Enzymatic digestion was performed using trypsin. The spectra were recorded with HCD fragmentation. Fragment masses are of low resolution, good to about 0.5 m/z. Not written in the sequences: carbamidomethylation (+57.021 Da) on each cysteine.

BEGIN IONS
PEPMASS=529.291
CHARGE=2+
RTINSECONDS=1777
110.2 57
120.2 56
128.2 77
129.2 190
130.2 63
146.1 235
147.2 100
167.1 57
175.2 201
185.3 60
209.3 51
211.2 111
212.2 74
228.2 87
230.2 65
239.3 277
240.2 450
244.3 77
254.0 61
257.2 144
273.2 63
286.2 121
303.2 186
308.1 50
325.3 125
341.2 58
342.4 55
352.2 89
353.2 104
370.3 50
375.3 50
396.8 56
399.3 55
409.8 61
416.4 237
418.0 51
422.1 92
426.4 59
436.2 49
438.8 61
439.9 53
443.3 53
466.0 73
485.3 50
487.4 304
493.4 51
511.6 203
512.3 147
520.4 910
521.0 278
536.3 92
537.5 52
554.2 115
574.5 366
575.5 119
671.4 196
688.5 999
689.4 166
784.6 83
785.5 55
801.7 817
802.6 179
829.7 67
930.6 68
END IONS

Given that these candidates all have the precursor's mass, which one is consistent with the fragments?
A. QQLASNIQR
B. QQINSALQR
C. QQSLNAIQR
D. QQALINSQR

Choice B (QQINSALQR).

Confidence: 0.99
Labelled peaks: 175.2 is y1 | 239.3 is b2-H2O | 240.2 is b2-NH3 | 244.3 is y4++ | 257.2 is b2 | 286.2 is y2-NH3 | 303.2 is y2 | 352.2 is b3-H2O | 353.2 is b3-NH3 | 370.3 is b3 | 399.3 is y3-NH3 | 416.4 is y3 | 487.4 is y4 | 520.4 is precursor-H2O++ | 574.5 is y5 | 575.5 is y5 13C | 671.4 is y6-NH3 | 688.5 is y6 | 689.4 is y6 13C | 784.6 is y7-NH3 | 785.5 is y7-NH3 13C | 801.7 is y7 | 802.6 is y7 13C